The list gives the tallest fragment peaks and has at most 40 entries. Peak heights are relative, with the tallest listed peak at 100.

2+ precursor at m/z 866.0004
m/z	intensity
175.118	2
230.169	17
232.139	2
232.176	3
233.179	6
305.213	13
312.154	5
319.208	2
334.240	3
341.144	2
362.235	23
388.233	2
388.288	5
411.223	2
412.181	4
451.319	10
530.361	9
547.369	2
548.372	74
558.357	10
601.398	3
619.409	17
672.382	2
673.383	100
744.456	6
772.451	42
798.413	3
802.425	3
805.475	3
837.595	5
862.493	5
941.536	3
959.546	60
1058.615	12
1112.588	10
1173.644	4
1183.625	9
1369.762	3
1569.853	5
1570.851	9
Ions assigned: intact tag 305.213 | int(PVD) 312.154 | a1 334.240 | int(PGGE) 341.144 | b1 362.235 | int(PVDV) 411.223 | int(PGGEA) 412.181 | y1 451.319 | a3 530.361 | y2 548.372 | b3 558.357 | y3-H2O 601.398 | y3 619.409 | b4 673.383 | a5 744.456 | b5 772.451 | y5 805.475 | y6 862.493 | y7-H2O 941.536 | y7 959.546 | y8 1058.615 | b9 1112.588 | y9 1173.644 | b10 1183.625 | y11 1369.762
Suggested sequence: [TMTpro]-GPVDVPGGEAPK[TMTpro]
Confidence in the match: firm, 99%
Lower-ranked matches: nothing close
Modifications: a TMTpro tag on the N-terminus and a TMTpro tag on K12
Mass error: +0.2 ppm
Matched intensity: 86%
Protein: Solute carrier family 38 member 10 (Slc38a10, Q5I012)
Residues: 461-472

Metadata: The material is from Mus musculus. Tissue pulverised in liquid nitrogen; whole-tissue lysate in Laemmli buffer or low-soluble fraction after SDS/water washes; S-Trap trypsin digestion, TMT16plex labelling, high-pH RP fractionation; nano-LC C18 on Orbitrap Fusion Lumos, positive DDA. Conditions of this sample: strain: C57BL/6J; genotype: wild type; mixed in run: ages 6, 15, 24 and 30 months. The protein sample was treated with trypsin for digestion. Instrument of acquisition: Orbitrap Fusion Lumos.